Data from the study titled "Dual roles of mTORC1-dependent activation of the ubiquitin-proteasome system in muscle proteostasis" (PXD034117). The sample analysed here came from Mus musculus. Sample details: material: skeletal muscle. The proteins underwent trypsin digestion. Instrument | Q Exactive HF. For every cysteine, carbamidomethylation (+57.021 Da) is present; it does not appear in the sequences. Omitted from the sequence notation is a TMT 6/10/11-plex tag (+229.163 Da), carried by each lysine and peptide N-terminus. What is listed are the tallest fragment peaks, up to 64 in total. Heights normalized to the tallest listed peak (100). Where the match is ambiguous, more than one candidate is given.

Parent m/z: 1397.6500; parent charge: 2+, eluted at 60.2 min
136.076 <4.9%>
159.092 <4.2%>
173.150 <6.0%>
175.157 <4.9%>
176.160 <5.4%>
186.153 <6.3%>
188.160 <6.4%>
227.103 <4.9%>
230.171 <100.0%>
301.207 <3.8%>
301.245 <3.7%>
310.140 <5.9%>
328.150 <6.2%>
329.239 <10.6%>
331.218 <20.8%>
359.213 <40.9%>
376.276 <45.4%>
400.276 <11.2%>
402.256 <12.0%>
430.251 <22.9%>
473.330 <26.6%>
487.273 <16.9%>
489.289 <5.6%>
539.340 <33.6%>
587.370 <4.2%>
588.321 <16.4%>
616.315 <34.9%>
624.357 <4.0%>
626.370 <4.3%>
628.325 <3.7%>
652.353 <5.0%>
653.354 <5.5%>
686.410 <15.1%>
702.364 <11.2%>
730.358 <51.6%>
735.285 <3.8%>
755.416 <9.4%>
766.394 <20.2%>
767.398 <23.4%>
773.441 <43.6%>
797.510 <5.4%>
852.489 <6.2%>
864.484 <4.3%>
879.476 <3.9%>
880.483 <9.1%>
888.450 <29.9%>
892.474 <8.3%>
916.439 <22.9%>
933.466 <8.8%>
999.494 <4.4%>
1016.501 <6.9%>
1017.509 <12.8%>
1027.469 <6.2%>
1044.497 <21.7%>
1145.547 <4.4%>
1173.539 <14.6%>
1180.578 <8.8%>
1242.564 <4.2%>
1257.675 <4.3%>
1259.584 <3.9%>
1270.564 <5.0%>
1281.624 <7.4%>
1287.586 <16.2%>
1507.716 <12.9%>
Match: EAGENWQENPETYEDSFYK
Conf.: high
Molecular formula: C119[13C]8H178N26[15N]2O43
Theoretical neutral mass: 2793.2812 Da
Precursor error: +1.5 ppm
Explained intensity: 72%
Bonds covered: 16 of 18
Taxon: Mus musculus
Fragment ions:
ion	m/z
y1 +K	376.28
y2 +Y	539.34
y3 +F	686.41
y4 +S	773.44
y6 +ED	1017.51
y7 +Y	1180.58
y8 +T	1281.62
y10 +PE	1507.72
b1 +E	359.21
b2 +A	430.25
b3 +G	487.27
b4 +E	616.32
b5 +N	730.36
b6 +W	916.44
b7 +Q	1044.50
b8 +E	1173.54
b9 +N	1287.59
y6-H2O	999.49
b7-NH3	1027.47
b9-NH3	1270.56
a1	331.22
a2	402.26
a4	588.32
a5	702.36
a7	1016.50
a8	1145.55
a9	1259.58
int. PE	227.10
int. PET-H2O	310.14
int. PET	328.15
int. PETYED	735.29
Y immonium	136.08
W immonium	159.09
intact tag	230.17